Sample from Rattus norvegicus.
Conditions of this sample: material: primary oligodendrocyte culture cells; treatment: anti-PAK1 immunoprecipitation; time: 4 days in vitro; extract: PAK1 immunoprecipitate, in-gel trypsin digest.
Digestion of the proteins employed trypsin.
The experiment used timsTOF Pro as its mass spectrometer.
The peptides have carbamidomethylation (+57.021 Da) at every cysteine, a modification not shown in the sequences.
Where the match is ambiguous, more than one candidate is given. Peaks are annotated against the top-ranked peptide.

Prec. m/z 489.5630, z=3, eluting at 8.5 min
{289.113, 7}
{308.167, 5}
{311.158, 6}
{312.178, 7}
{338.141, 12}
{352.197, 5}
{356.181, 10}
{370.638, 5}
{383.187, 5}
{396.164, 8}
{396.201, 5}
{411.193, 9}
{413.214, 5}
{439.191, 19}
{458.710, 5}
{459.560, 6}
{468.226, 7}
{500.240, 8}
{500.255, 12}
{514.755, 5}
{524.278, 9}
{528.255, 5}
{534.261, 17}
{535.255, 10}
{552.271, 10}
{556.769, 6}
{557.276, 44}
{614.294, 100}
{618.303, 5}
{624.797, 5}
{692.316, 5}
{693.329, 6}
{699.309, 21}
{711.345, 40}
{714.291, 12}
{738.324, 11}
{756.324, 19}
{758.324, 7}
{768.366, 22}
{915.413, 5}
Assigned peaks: 312.178 [y2 +HR]; 500.255 [y4 +ST]; 557.276 [y5 +G]; 614.294 [y6 +G]; 711.345 [y7 +P]; 356.181 [y7 2+]; 768.366 [y8 +G]; 915.413 [y9 +M[Oxidation]]; 514.755 [y10 2+ +L]; 338.141 [b3 +AEH]; 439.191 [b4 +T]; 552.271 [b5 +L]; 699.309 [b6 +M[Oxidation]]; 756.324 [b7 +G]; 396.201 [y3-NH3]; 693.329 [y7-H2O]; 556.769 [y11-NH3 2+]; 624.797 [y12-H2O 2+]; 534.261 [b5-H2O]; 738.324 [b7-H2O]; 411.193 [a4]; 524.278 [a5]; 468.226 [p-CH4SO 3+]; 352.197 [internal-HTL]
Ranking:
  AEHTLM[Oxidation]GPGGSTHR (very high)
Elemental formula: C59H95N21O21S
Calculated monoisotopic mass: 1465.6732 Da
Precursor error: -4.1 ppm
Bond coverage: 9 of 13
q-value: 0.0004
Order taken from the database: A1-H3, S11-T12, H13-R14